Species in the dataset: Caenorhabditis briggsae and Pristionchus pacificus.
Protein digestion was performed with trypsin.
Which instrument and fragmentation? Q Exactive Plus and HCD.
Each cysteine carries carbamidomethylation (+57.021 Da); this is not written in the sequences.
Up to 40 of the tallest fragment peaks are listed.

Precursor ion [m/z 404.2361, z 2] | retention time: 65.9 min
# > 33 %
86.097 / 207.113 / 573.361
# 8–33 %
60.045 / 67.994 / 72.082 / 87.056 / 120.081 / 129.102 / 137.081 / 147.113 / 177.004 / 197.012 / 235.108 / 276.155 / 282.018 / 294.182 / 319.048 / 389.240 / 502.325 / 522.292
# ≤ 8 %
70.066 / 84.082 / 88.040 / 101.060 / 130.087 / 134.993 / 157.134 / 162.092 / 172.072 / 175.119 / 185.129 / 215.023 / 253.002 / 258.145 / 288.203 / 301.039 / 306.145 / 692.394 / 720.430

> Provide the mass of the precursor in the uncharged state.
From (m/z − 1.00728) × 2 we get 806.458 Da.

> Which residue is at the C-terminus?
Lysine, K.

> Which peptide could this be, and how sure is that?
SFALLEK, 99%

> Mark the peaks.
207.113: a2
86.097: imm. L/I
573.361: y5
120.081: imm. F
235.108: b2
147.113: y1
60.045: a1
502.325: y4
389.240: y3
129.102: y1-H2O
276.155: y2
84.082: imm. K-NH3
185.129: AL internal
720.430: y6
258.145: y2-H2O
306.145: b3
130.087: y1-NH3
157.134: AL-CO internal

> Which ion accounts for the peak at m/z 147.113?
m/z 147.113 is assigned as y1, that is, the last residue (K), charge 1+.

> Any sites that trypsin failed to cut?
None.